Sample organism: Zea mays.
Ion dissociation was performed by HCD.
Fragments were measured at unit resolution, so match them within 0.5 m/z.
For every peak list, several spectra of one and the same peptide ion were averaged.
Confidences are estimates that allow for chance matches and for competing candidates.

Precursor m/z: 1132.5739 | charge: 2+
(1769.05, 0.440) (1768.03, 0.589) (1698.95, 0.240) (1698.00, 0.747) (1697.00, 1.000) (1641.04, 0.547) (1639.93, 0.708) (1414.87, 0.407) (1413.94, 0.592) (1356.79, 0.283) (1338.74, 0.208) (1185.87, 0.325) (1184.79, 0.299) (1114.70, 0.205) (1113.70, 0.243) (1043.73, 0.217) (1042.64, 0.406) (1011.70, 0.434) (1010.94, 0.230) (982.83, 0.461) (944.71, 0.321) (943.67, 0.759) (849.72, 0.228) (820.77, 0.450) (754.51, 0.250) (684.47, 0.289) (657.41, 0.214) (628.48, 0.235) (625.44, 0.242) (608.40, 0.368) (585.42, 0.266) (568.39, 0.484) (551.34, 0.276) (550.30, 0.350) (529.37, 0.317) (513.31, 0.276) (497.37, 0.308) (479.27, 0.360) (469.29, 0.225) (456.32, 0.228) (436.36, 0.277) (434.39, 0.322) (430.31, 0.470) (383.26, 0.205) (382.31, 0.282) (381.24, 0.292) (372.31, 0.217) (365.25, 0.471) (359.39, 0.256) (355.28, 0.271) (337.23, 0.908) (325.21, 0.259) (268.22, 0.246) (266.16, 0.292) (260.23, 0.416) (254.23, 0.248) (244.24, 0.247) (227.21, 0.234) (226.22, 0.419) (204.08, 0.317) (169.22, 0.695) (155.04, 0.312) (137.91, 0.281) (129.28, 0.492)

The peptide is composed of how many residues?
It contains 24 residues.

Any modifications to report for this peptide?
No reportable modification.

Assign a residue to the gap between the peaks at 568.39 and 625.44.
The match is glycine (G): gap 57.05, residue mass 57.02.

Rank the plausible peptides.
DQGPVAGPEGGDAAVGEEVVAVLK
Match probability: 99%

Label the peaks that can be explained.
  129.28 y1-H2O
  226.22 b2-H2O
  244.24 b2
  260.23 y2
  359.39 y3
  381.24 b4-NH3
  430.31 y4
  469.29 a5
  479.27 b5-H2O
  497.37 b5
  529.37 y5
  550.30 b6-H2O
  568.39 b6
  608.40 b7-NH3
  625.44 b7
  628.48 y6
  820.77 y17^2+
  943.67 y9
  944.71 y9 isotope
  982.83 y21^2+
  1042.64 y10
  1043.73 y10 isotope
  1113.70 y11
  1114.70 y11 isotope
  1184.79 y12
  1338.74 y14-H2O
  1356.79 y14
  1413.94 y15
  1414.87 y15 isotope
  1639.93 y17
  1641.04 y17 isotope
  1697.00 y18
  1698.00 y18 isotope
  1768.03 y19
  1769.05 y19 isotope

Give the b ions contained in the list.
b2, b5, b6 and b7.

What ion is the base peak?
m/z 1697.00 is labelled y18, which refers to the last 18 residues (GPEGGDAAVGEEVVAVLK), charge 1+.